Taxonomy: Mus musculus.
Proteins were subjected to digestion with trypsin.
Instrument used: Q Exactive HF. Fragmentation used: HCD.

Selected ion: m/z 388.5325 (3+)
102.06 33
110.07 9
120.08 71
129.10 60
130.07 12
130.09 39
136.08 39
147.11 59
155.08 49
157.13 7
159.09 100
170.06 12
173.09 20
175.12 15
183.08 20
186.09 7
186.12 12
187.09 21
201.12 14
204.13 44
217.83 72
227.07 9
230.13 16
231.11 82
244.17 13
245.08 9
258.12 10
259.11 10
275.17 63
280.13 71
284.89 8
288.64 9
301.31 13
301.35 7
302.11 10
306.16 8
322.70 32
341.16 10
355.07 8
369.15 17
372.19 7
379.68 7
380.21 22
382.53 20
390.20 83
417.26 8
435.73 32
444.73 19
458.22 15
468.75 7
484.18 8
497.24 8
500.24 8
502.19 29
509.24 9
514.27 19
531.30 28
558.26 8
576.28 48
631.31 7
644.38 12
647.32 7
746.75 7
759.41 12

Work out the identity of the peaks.
120.08 -> Imm-F, 129.10 -> y1-H2O+, 147.11 -> y1+, 130.09 -> y1-NH3+, 102.06 -> Imm-E, 435.73 -> y7-H2O++, 322.70 -> y5++, 502.19 -> b4-H2O+, 531.30 -> y4+, 380.21 -> y6++, 382.53 -> prec-H2O+++, 444.73 -> y7++, 514.27 -> y4-NH3+, 759.41 -> y6+, 644.38 -> y5+, 258.12 -> b2-H2O+, 259.11 -> b2-NH3+, 509.24 -> b8++, 417.26 -> y3+, 500.24 -> b8-H2O++

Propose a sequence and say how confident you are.
QFEDLNRNK
Confidence in the match: secure, 99%
Other contenders: none close

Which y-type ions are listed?
y1, y3, y4, y5, y6 and y7.